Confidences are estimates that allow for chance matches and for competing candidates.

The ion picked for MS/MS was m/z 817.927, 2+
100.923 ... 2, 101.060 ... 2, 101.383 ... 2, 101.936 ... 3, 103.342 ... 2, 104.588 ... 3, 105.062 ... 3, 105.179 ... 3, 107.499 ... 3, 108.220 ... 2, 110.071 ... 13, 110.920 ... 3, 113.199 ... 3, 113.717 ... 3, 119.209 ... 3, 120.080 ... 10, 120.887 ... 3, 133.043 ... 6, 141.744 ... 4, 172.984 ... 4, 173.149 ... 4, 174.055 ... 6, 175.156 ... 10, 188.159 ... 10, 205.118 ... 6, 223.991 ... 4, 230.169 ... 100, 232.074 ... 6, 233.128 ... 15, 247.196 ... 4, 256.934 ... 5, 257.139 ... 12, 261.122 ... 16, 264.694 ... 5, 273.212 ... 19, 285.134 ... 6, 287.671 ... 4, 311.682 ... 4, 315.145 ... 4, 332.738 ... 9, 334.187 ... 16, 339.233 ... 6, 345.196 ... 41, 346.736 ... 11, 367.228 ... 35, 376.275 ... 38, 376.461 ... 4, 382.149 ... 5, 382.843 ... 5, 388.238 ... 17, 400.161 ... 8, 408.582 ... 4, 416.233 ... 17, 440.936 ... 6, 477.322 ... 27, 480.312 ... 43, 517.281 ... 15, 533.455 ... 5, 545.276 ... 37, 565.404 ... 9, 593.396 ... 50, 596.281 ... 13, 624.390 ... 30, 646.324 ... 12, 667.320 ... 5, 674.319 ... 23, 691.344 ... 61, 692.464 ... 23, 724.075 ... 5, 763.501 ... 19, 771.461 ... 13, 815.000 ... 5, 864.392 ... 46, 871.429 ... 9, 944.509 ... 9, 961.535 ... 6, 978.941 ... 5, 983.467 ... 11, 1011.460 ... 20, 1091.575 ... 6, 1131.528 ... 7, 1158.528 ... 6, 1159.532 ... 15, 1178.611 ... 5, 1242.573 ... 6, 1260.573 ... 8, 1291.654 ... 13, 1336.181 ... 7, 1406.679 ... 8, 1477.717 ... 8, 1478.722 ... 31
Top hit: [+229.1629]-DAEEW[+3.9949]FFTK[+229.1629] 0.90
Modified residues: a TMT 6/10/11-plex tag on the N-terminus, oxidation to kynurenine on W5 and a TMT 6/10/11-plex tag on K9
Calculated mass: 1633.8394 Da
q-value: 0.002
Precursor neutral mass: 1633.839 Da
Residues the ladder does not order: none
Ions assigned:
y1: 376.275
y2: 477.322
y3: 624.390
y4: 771.461
y5: 961.535
b1: 345.196
b2: 416.233
b3: 545.276
b4: 674.319
b5: 864.392
b6: 1011.460
b7: 1158.528
y5-NH3: 944.509
a2: 388.238
a3: 517.281
a4: 646.324
a6: 983.467
imm. F: 120.080
intact tag: 230.169

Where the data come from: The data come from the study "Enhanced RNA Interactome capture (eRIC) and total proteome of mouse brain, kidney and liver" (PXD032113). Sample: Mus musculus. Digestion: trypsin. Note that the instrument was Orbitrap Fusion Lumos.